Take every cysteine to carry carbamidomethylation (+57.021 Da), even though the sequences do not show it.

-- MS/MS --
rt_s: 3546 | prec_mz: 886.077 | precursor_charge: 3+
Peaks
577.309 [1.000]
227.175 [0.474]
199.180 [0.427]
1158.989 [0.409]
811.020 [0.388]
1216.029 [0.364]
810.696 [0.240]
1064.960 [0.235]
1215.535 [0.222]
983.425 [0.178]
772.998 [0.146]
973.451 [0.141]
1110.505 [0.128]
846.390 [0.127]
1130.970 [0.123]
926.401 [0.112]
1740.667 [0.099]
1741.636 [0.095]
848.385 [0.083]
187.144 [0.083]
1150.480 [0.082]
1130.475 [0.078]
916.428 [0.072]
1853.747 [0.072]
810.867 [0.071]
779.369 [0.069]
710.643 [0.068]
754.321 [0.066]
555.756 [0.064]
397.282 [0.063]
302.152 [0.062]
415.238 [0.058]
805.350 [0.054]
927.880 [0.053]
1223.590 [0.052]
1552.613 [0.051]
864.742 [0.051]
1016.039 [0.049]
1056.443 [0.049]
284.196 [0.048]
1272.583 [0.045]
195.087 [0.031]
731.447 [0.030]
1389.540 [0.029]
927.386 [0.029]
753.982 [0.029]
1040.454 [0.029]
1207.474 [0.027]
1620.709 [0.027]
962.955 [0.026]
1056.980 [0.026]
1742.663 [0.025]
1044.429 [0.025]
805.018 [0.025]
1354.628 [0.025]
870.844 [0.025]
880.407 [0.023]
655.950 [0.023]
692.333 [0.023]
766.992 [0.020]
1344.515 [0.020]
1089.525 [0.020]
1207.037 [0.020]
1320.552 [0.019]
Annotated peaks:
- 577.309: y5
- 692.333: y6 +D
- 779.369: y7 +S
- 916.428: y8 +H
- 973.451: y9 +G
- 1110.505: y10 +H
- 555.756: y10++
- 1223.590: y11 +L
- 1354.628: y12 +M
- 810.867: y14++ +HE
- 846.390: y15++ +A
- 926.401: y16++ +C
- 983.425: y17++ +N
- 1064.960: y18++ +Y
- 1130.475: y19++ +M
- 1158.989: y20++ +G
- 772.998: y20+++
- 1215.535: y21++ +I
- 848.385: y22+++ +L
- 227.175: b2 +IL
- 397.282: b4 +IG
- 1040.454: b18++
- 1056.443: y18-NH3++
- 1150.480: y20-NH3++
- 199.180: a2
- 880.407: parent-NH3+++
- 195.087: internal-HG
- 284.196: internal-LIG
- 302.152: internal-IGM
- 415.238: internal-LIGM
- 1130.970: y19++ iso1
- 1216.029: y21++ iso1
Top candidate: ILIGMYNCAHEMLHGHSDPSFAR (prob. 99%)
Calculated mass: 2655.2145 Da
Share of listed intensity explained: 73%
Bonds covered: 17 of 22
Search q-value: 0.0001
Organism: Mus musculus
Neutral mass: 2655.209 Da

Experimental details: Species: Mus musculus. The study profiles protein ubiquitination in mouse macrophages polarized by different stimuli. Macrophages treated with PBS (control), LPS (pro-inflammatory) or IL-4 (alternative stimulation) were subjected to ubiquitin-remnant (K-ε-GG) peptide enrichment and label-free LC-MS/MS, one run per condition. The sample: material: macrophages; treatment: interleukin-4; extract: K-ε-GG ubiquitin remnant peptide enrichment. Digestion: trypsin. Precursors were fragmented using HCD; instrument: Q Exactive.